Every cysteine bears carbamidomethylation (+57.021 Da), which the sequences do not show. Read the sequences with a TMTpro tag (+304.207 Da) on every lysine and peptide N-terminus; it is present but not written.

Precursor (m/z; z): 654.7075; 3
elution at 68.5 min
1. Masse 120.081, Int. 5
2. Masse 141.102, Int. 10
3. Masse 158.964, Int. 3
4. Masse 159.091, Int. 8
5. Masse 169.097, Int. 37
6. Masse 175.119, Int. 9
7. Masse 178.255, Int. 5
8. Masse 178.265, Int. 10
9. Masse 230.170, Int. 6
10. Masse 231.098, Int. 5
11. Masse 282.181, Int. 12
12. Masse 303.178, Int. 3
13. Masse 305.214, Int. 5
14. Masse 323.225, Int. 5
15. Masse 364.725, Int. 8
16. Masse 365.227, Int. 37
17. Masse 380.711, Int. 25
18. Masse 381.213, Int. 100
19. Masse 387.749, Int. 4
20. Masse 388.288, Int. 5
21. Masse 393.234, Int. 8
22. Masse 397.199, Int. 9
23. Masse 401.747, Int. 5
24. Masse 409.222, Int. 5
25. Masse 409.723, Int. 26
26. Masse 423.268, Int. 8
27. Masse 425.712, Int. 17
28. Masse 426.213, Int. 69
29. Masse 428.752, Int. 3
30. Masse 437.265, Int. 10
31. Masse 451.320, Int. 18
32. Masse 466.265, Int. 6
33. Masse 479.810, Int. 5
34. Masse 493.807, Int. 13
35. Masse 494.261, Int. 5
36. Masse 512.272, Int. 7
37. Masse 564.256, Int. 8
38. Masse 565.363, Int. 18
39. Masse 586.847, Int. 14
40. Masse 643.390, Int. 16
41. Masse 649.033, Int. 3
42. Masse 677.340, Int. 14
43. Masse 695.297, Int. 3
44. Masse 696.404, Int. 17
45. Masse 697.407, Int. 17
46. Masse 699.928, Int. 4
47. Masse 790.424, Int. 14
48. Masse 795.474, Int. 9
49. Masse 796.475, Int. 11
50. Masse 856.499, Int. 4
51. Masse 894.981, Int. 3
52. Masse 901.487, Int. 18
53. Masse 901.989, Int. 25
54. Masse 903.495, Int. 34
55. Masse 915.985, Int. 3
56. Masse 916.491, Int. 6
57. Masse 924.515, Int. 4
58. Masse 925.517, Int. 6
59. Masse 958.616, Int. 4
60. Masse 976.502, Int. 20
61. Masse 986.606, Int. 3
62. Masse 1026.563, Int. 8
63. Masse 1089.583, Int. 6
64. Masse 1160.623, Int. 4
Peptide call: RVNQAIWLLCTGAR [0.99]
Modified residues: only the fixed ones; Formula: C80[13C]7H145N25[15N]2O22S; Calculated mass: 1961.0954 Da; Precursor error: +2.7 ppm; Matched intensity: 22%; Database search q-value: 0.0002; Species: Mus musculus; Residues the ladder does not order: R1-Q4, C10-T11, G12-A13
Ions assigned:
1. Masse 120.081, Int. 5 (?)
2. Masse 141.102, Int. 10 (?)
3. Masse 158.964, Int. 3 (?)
4. Masse 159.091, Int. 8 (imm W)
5. Masse 169.097, Int. 37 (?)
6. Masse 175.119, Int. 9 (y1)
7. Masse 178.255, Int. 5 (?)
8. Masse 178.265, Int. 10 (?)
9. Masse 230.170, Int. 6 (?)
10. Masse 231.098, Int. 5 (?)
11. Masse 282.181, Int. 12 (?)
12. Masse 303.178, Int. 3 (y3)
13. Masse 305.214, Int. 5 (intact tag)
14. Masse 323.225, Int. 5 (?)
15. Masse 364.725, Int. 8 (?)
16. Masse 365.227, Int. 37 (?)
17. Masse 380.711, Int. 25 (?)
18. Masse 381.213, Int. 100 (?)
19. Masse 387.749, Int. 4 (?)
20. Masse 388.288, Int. 5 (?)
21. Masse 393.234, Int. 8 (b4-NH3++)
22. Masse 397.199, Int. 9 (?)
23. Masse 401.747, Int. 5 (b4++)
24. Masse 409.222, Int. 5 (?)
25. Masse 409.723, Int. 26 (?)
26. Masse 423.268, Int. 8 (?)
27. Masse 425.712, Int. 17 (?)
28. Masse 426.213, Int. 69 (?)
29. Masse 428.752, Int. 3 (b5-NH3++)
30. Masse 437.265, Int. 10 (b5++)
31. Masse 451.320, Int. 18 (?)
32. Masse 466.265, Int. 6 (?)
33. Masse 479.810, Int. 5 (?)
34. Masse 493.807, Int. 13 (b6++)
35. Masse 494.261, Int. 5 (?)
36. Masse 512.272, Int. 7 (?)
37. Masse 564.256, Int. 8 (y5)
38. Masse 565.363, Int. 18 (?)
39. Masse 586.847, Int. 14 (b7++)
40. Masse 643.390, Int. 16 (b8++)
41. Masse 649.033, Int. 3 (precursor-NH3+++)
42. Masse 677.340, Int. 14 (y6)
43. Masse 695.297, Int. 3 (?)
44. Masse 696.404, Int. 17 (?)
45. Masse 697.407, Int. 17 (?)
46. Masse 699.928, Int. 4 (b9++)
47. Masse 790.424, Int. 14 (y7)
48. Masse 795.474, Int. 9 (?)
49. Masse 796.475, Int. 11 (?)
50. Masse 856.499, Int. 4 (b5-NH3)
51. Masse 894.981, Int. 3 (?)
52. Masse 901.487, Int. 18 (?)
53. Masse 901.989, Int. 25 (?)
54. Masse 903.495, Int. 34 (?)
55. Masse 915.985, Int. 3 (?)
56. Masse 916.491, Int. 6 (?)
57. Masse 924.515, Int. 4 (?)
58. Masse 925.517, Int. 6 (?)
59. Masse 958.616, Int. 4 (a6)
60. Masse 976.502, Int. 20 (y8)
61. Masse 986.606, Int. 3 (b6)
62. Masse 1026.563, Int. 8 (?)
63. Masse 1089.583, Int. 6 (y9)
64. Masse 1160.623, Int. 4 (y10)

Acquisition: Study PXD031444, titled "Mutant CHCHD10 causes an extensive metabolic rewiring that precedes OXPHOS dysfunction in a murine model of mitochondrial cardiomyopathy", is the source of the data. The material is from Mus musculus. Recorded for this sample: material: heart. The digestion used trypsin. Precursors were fragmented using HCD; instrument: Orbitrap Fusion Lumos.